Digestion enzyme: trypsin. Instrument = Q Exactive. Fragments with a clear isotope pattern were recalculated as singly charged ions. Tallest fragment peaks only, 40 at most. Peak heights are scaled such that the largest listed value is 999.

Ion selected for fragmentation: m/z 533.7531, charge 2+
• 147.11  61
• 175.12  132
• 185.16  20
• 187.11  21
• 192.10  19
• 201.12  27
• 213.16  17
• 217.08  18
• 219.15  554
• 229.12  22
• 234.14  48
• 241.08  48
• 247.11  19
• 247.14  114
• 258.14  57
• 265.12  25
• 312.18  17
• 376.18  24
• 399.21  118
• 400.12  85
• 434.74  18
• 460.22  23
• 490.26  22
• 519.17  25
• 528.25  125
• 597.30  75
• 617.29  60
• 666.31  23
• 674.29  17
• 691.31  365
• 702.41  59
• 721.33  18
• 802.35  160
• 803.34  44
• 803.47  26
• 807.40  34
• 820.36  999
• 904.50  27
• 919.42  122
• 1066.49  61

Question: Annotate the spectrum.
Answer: 175.12 (y1), 312.18 (y2), 399.21 (y3), 528.25 (y4), 691.31 (y5), 820.36 (y6), 919.42 (y7), 460.22 (y7++), 247.14 (b2), 376.18 (b3), 674.29 (y5-NH3), 802.35 (y6-H2O), 219.15 (a2), 1066.49 (prec), 201.12 (VE-CO internal), 217.08 (ES internal), 229.12 (VE internal)

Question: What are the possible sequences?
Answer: FVEYESHR
Estimated confidence: 0.99

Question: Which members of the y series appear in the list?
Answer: y1, y2, y3, y4, y5, y6 and y7.

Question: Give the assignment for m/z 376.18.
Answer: The identity of the m/z 376.18 peak is b3: the first 3 residues (FVE), charge 1+.

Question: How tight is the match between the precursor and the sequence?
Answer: The m/z calculates to 533.7513, so the error is +3.5 ppm.